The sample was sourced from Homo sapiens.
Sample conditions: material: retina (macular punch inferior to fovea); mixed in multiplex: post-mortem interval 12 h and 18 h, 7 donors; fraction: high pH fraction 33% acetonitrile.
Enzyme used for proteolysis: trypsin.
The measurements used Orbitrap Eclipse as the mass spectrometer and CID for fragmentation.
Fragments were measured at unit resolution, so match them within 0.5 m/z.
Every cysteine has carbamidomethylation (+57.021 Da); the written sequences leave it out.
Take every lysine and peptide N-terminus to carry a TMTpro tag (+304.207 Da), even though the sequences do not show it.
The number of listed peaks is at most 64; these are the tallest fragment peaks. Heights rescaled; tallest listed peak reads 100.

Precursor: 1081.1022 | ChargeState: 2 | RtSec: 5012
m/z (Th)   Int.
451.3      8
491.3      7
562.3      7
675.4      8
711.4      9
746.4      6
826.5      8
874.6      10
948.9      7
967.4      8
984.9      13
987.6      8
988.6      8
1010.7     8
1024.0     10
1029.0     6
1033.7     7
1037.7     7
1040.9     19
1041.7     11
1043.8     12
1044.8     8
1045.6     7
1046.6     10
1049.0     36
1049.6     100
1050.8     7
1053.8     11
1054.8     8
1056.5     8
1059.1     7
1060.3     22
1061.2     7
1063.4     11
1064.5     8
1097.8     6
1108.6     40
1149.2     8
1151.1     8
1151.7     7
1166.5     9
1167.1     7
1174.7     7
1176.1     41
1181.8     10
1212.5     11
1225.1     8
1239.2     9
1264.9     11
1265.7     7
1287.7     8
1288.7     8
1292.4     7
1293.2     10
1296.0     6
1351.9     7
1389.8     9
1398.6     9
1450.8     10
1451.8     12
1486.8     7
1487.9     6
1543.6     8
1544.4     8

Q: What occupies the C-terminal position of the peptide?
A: It is lysine (K).

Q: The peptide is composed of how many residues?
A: It has 13 residues.

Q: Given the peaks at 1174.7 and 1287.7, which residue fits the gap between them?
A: Delta = 113.0; match: leucine or isoleucine (L/I) (residue mass 113.1).

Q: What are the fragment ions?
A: y1 +K (451.3), y3 +M(+15.99)L (711.4), y4 +D (826.5), y7 +NYA (1174.7), y8 +L (1287.7), y10 +AQ (1486.8), b1 +W (491.3), b2 +A (562.3), b3 +I (675.4), b4 +A (746.4), b5 +Q (874.6), b6 +L (987.6), b8 +NY (1264.9), b10 +AD (1450.8), b8 isotope (1265.7), y8 isotope (1288.7), y10 isotope (1487.9)

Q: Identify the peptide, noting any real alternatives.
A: WAIAQLNYADM(+15.99)LK
Estimated probability: 99%
Runners-up: n/a